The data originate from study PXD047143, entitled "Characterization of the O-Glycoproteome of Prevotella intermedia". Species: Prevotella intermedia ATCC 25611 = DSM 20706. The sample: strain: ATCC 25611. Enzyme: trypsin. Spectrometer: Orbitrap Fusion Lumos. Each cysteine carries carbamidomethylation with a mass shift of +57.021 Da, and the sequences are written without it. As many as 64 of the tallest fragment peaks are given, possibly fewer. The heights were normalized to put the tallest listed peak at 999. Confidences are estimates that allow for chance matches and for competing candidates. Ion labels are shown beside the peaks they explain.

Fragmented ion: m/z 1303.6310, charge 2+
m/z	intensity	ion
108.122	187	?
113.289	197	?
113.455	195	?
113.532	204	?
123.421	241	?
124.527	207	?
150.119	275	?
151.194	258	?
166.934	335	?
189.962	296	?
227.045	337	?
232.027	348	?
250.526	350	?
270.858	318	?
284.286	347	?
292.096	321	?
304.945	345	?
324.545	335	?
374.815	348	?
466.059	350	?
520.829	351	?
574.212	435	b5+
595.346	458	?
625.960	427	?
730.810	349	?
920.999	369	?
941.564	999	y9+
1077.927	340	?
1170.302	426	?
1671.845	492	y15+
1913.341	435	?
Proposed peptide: NNETDVYVSGYEFFPALLAEISK
Match probability: 0.60
Other possibilities: other (prob. 0.40)
Neutral mass: 2605.247 Da